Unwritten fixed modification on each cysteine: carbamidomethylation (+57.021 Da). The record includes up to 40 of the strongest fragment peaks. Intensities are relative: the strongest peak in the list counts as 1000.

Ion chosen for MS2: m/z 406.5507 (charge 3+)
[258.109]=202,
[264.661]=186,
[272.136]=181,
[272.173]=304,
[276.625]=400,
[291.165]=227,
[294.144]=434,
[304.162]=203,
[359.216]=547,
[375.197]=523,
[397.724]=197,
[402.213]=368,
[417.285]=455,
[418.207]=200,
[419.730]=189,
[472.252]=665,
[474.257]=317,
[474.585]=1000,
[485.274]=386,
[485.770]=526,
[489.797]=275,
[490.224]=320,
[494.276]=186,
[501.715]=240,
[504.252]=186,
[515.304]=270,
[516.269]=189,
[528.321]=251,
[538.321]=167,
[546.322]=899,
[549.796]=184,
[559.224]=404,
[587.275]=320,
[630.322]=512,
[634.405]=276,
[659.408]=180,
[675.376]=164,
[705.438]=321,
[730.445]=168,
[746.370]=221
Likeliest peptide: TEQEAIEAAKK - 0.99
Mods: none
Formula: C51H88N14O20
Monoisotopic mass: 1216.6299 Da
Precursor mass error: +0.3 ppm
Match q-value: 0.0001
Order taken from the database: T1-E2, Q3-E4, A8-K11
Fragment assignments: 264.66 y5-H2O++ | 417.29 y4 | 485.27 y9-H2O++ | 494.28 y9++ | 546.32 y5 | 549.80 y10-H2O++ | 659.41 y6 | 730.45 y7

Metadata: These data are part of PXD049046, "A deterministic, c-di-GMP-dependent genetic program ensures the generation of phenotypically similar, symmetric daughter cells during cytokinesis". The sample under study is from Myxococcus xanthus. The study asks how the diguanylate cyclase DmxA is recruited to the cell division site in Myxococcus xanthus and how its cytokinesis-timed c-di-GMP burst yields phenotypically similar daughter cells. Proximity labelling with miniTurbo-tagged baits (DmxA, FtsK) versus an sfGFP-miniTurbo control was used in cephalexin-treated cells to find divisome partners. Conditions of this sample: material: cells; treatment: biotin 100 µM and cephalexin 35 µg/ml; time: 4 h; medium: 1% CTT liquid medium; extract: streptavidin enrichment of biotinylated proteins, on-bead tryptic digest. Protein digestion was performed with trypsin. MS/MS on Orbitrap Exploris 480, fragmentation by HCD.